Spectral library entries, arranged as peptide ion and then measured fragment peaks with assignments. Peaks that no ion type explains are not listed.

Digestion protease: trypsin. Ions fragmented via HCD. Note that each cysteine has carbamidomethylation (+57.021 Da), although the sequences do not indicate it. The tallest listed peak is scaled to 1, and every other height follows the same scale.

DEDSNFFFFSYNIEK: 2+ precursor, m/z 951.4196
217.082[0.338] a(2); 228.136[0.384] int. NI; 245.077[0.669] b(2); 360.103[0.460] b(3)
503.280[0.363] y(4); 666.354[0.283] y(5); 900.459[0.644] y(7); 1047.522[0.730] y(8)
1194.586[1.000] y(9)
Reliability: 99%

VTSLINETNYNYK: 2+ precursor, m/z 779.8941
173.128[0.599] a(2); 183.113[0.256] b(2)-18; 201.124[0.450] b(2); 216.098[0.090] int. TN
228.135[0.168] int. IN; 244.095[0.127] int. NE; 270.145[0.623] b(3)-18; 284.161[0.176] int. TSL-18
288.156[0.111] b(3); 302.172[0.082] int. TSL; 310.177[0.141] y(2); 373.249[0.086] a(4)
383.230[0.299] b(4)-18; 401.244[0.091] b(4); 424.223[0.360] y(3); 514.319[0.083] b(5)
587.285[0.213] y(4); 701.321[0.157] y(5); 785.351[0.077] y(6)-17; 802.377[0.278] y(6)
931.422[0.250] y(7); 1027.448[0.082] y(8)-18; 1028.431[0.099] y(8)-17; 1045.460[1.000] y(8)
1158.542[0.351] y(9); 1358.663[0.212] y(11)
Reliability: 99%

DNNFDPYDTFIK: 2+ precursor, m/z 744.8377
202.085[0.072] a(2); 212.067[0.133] b(2)-18; 213.052[0.081] b(2)-17; 230.078[0.571] b(2)
233.128[0.091] int. PY-28; 233.165[0.106] int. FI-28; 234.124[0.132] int. NF-28; 249.125[0.056] int. TF
260.197[0.132] y(2); 261.124[0.079] int. PY; 261.160[0.046] int. FI; 262.121[0.068] int. NF
326.108[0.037] b(3)-18; 327.094[0.196] b(3)-17; 344.123[0.209] b(3); 364.153[0.046] int. DTF
376.151[0.232] int. DPY; 377.148[0.075] int. NFD; 407.267[0.106] y(3); 442.231[0.038] y(7)(2+)
491.183[0.103] b(4); 508.318[0.210] y(4); 589.196[0.039] b(5)-17; 623.341[0.111] y(5)
624.270[0.120] int. PYDTF; 737.349[0.068] int. PYDTFI; 786.402[0.064] y(6); 883.457[1.000] y(7)
980.473[0.042] y(8)-18; 998.486[0.340] y(8); 1145.551[0.133] y(9); 1259.604[0.050] y(10)
Reliability: 99%

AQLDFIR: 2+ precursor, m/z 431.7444
101.071[0.025] Q immonium; 120.081[0.304] F immonium; 158.093[0.021] y(1)-17; 172.109[0.051] a(2)
175.119[0.263] y(1); 183.077[0.415] b(2)-17; 200.104[0.527] b(2); 201.104[0.026] b(2) 13C
201.125[0.136] int. LD-28; 229.120[0.048] int. LD; 233.165[0.110] int. FI-28; 261.161[0.054] int. FI
263.104[0.027] int. DF; 271.177[0.057] y(2)-17; 288.201[0.084] y(2); 376.187[0.094] int. LDF
387.219[0.175] y(6)-18(2+); 418.245[0.034] y(3)-17; 435.273[0.402] y(3); 489.271[0.034] int. LDFI
550.300[0.445] y(4); 646.361[0.030] y(5)-17; 663.384[1.000] y(5); 774.417[0.281] y(6)-17
791.444[0.040] y(6)
Reliability: 99%

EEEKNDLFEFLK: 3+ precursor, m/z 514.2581
231.098[0.089] a(2); 241.083[0.207] b(2)-18; 242.187[0.068] y(2)-18; 260.197[0.434] y(2)
342.195[0.047] y(5)(2+); 343.162[0.032] int. NDL; 358.173[0.090] int. KND; 364.147[0.070] b(6)-18(2+)
370.124[0.034] b(3)-18; 390.204[0.042] int. LFE; 407.265[0.311] y(3); 424.188[0.294] int. FEF
487.215[0.079] int. EKND; 498.222[0.080] b(4)-18; 518.297[0.159] y(4)-18; 536.310[0.403] y(4)
612.262[0.108] b(5)-18; 683.378[0.778] y(5); 727.291[1.000] b(6)-18; 745.301[0.123] b(6)
796.465[0.047] y(6); 840.372[0.092] b(7)-18; 858.393[0.029] b(7); 1025.533[0.060] y(8)
Reliability: 99%

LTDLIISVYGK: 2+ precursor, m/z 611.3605
129.103[0.549] y(1)-18; 130.086[0.224] y(1)-17; 136.076[0.931] Y immonium; 147.113[0.485] y(1)
173.128[0.066] int. IS-28; 183.113[0.213] int. IS-18; 186.124[0.064] y(2)-18; 187.145[0.758] a(2)
197.129[0.253] b(2)-18; 199.073[0.088] int. TD-18; 199.181[0.177] int. LI-28; 201.123[0.273] int. IS
204.135[0.405] y(2); 215.140[0.527] b(2); 217.081[0.085] int. TD; 227.176[0.180] int. LI
229.119[0.192] int. DL; 277.156[0.068] y(5)(2+); 312.156[0.606] b(3)-18; 330.167[1.000] b(3)
342.204[0.301] int. DLI; 367.198[0.806] y(3); 415.256[0.330] a(4); 443.253[0.256] b(4)
466.268[0.280] y(4); 553.300[0.560] y(5); 666.385[0.886] y(6); 779.470[0.567] y(7)
892.552[0.212] y(8); 1007.579[0.618] y(9); 1108.623[0.274] y(10)
Reliability: 99%